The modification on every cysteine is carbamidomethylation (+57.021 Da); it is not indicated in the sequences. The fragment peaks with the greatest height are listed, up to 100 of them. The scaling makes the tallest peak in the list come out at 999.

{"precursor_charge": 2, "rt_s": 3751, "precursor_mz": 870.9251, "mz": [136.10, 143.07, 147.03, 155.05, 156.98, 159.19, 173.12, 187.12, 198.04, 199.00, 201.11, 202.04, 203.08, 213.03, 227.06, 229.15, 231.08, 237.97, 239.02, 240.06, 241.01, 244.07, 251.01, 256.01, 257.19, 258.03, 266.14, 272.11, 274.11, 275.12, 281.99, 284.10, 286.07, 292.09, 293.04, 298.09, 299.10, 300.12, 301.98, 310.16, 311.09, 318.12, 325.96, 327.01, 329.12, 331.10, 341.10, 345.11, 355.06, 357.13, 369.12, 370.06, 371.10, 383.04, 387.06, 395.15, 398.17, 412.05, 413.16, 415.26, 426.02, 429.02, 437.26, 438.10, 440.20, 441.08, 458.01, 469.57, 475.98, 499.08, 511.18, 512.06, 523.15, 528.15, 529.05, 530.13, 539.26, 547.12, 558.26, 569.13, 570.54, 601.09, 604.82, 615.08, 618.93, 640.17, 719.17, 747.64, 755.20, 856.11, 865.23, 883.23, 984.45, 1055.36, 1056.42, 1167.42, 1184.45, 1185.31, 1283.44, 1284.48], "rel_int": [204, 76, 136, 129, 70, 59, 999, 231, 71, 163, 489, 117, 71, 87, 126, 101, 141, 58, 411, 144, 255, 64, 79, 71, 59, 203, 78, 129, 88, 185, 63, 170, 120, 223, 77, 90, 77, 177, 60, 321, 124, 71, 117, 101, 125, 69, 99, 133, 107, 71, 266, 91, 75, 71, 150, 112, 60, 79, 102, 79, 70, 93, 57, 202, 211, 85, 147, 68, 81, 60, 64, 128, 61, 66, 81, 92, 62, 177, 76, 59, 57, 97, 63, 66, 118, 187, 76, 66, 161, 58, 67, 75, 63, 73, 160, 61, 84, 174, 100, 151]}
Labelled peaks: 147.03 y1, 173.12 a2, 201.11 b2, 244.07 a3, 258.03 y2-NH3, 272.11 b3, 275.12 y2, 369.12 b4-H2O, 370.06 b4-H2O isotope, 387.06 b4, 438.10 y3, 458.01 b5, 528.15 y9++, 539.26 b6-H2O, 640.17 y5, 865.23 y7-H2O, 883.23 y7, 984.45 y8, 1055.36 y9, 1167.42 y10-NH3, 1184.45 y10, 1283.44 y11
Top hit: SLADAVEATENSDYKK
Certainty: 99%
PTMs: none; Error: +8.2 ppm; Bond coverage: 12 of 15; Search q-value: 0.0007; Source protein: Conserved structural protein (ORF84, F1D1A6); Order not shown by the fragments: S1-L2, E10-N11, S12-D13

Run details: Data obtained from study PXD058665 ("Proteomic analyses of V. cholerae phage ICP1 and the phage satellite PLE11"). Organisms in this study: Vibrio cholerae O1 biovar El Tor str. N16961 and Vibrio phage ICP1_2006_E. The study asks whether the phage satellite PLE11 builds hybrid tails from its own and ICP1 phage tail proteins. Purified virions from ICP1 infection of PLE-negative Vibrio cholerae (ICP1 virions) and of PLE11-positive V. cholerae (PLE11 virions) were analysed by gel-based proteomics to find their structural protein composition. Experimental condition: strain: ICP1_2006_Dha_E deltaCRISPR deltacas2-3; material: purified ICP1 virions; genotype: PLE-negative host; treatment: infection with ICP1_2006_Dha_E deltaCRISPR deltacas2-3 at MOI 2.5. The peptides result from digestion with trypsin. Fragmentation was carried out by HCD, with Orbitrap Fusion Lumos as the instrument. Fragment masses are of low resolution, good to about 0.5 m/z.